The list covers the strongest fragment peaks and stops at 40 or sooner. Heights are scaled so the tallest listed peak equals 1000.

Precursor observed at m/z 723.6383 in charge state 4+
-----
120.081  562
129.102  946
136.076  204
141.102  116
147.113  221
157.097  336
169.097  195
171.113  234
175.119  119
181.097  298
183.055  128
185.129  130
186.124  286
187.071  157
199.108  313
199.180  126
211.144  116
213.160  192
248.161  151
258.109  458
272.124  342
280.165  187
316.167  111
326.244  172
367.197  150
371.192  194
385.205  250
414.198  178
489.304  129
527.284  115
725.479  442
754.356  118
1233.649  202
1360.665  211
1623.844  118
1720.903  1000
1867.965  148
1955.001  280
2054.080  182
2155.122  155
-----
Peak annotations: 147.113 -> y1 | 248.161 -> y2 | 489.304 -> y4 | 1233.649 -> y10 | 1623.844 -> y14 | 1720.903 -> y15 | 1867.965 -> y16 | 1955.001 -> y17 | 2054.080 -> y18 | 2155.122 -> y19 | 157.097 -> b2 | 272.124 -> b3 | 414.198 -> b5 | 527.284 -> b6 | 129.102 -> a2 | 141.102 -> PA-CO internal | 169.097 -> PA internal | 171.113 -> PT-CO internal | 181.097 -> PT-H2O internal | 185.129 -> AL internal | 187.071 -> DA internal | 199.108 -> PT internal | 211.144 -> LP internal | 213.160 -> LV internal | 258.109 -> DAA internal | 316.167 -> FPA internal | 371.192 -> DAAL internal | 385.205 -> PTVS internal | 120.081 -> immonium F
Candidates, best first:
  GVDAALLPTVSFPAFATHEEHLVQLTK - 99%
Modified residues: none
Elemental formula: C133H207N33O39
Calculated mass: 2890.5229 Da
Precursor mass error: +0.4 ppm
Share of listed intensity explained: 79%
Bonds covered: 14 of 26
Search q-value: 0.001
Stretches of unproven order: G1-V2, L7-P8, A14-T17, H18-V23, Q24-L25

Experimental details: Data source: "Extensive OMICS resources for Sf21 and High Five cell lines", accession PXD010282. Species listed for the study: Spodoptera frugiperda and Trichoplusia ni. Recorded for this sample: strain: Sf21; material: cells; extract: tryptic peptides, high pH reversed-phase prefractionated; method: MaxQuant Andromeda peak list, HCD FTMS. Proteolytic enzyme: trypsin. Fragment m/z values are singly charged equivalents where a charge could be assigned, and as recorded otherwise.